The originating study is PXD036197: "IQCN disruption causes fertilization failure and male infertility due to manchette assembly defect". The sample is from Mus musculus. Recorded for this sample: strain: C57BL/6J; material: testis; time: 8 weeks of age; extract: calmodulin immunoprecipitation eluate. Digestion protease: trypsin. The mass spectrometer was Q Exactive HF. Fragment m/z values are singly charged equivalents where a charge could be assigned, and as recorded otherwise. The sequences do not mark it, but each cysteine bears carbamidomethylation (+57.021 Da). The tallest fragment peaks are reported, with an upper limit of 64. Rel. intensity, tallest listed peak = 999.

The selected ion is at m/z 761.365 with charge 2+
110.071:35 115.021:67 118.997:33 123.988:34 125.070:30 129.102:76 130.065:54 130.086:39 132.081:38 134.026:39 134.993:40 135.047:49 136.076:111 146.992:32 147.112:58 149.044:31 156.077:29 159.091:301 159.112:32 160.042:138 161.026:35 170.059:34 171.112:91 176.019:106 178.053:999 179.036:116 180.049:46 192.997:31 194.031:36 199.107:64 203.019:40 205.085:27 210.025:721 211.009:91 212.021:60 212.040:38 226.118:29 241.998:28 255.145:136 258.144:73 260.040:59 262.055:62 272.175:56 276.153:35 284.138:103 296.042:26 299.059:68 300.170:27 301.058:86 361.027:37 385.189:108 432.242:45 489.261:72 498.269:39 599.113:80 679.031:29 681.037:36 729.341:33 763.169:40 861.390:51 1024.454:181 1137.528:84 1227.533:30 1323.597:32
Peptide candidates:
1. TPWLYDQEGGVEK 99%
Modified residues: none
Theoretical neutral mass: 1520.7147 Da
Protein match: Pericentriolar material 1 protein (Pcm1, Q9R0L6)
Location: 1206-1218
Taxon: Mus musculus
Assigned peaks: y1 +K 147.11; y2 +E 276.15; y4 +GV 432.24; y5 +G 489.26; y8 +DQE 861.39; y9 +Y 1024.45; y10 +L 1137.53; y11 +W 1323.60; b2 +TP 199.11; b3 +W 385.19; b4 +L 498.27; y1-18 129.10; y1-17 130.09; y2-18 258.14; y7-17 729.34; a2 171.11; Y immonium 136.08; W immonium 159.09